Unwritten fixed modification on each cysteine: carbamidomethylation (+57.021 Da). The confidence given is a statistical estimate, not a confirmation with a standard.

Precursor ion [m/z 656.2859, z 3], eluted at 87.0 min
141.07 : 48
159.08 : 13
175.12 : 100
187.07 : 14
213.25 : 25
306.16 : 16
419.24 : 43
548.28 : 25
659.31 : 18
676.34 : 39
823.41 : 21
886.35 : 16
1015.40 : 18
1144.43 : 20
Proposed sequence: ADDDRSPEEEFQELMR (firm, 99%)
Mods: none
Formula: C80H123N23O33S
Monoisotopic mass: 1965.8374 Da
Precursor error: -0.8 ppm
Bonds covered: 9 of 15
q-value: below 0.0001
Order not shown by the fragments: A1-D2, D3-E8
Ion assignments:
175.12: y1
419.24: y3
676.34: y5
548.28: y4
823.41: y6
1144.43: b10
1015.40: b9
659.31: y5-NH3
306.16: y2
886.35: b8
187.07: b2
159.08: a2

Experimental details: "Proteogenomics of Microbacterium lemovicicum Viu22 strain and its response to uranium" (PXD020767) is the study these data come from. Sampled organism(s): Microbacterium sp. LEw-1055. Recorded for this sample: strain: Viu22. The digestion used trypsin. MS used: Q Exactive HF.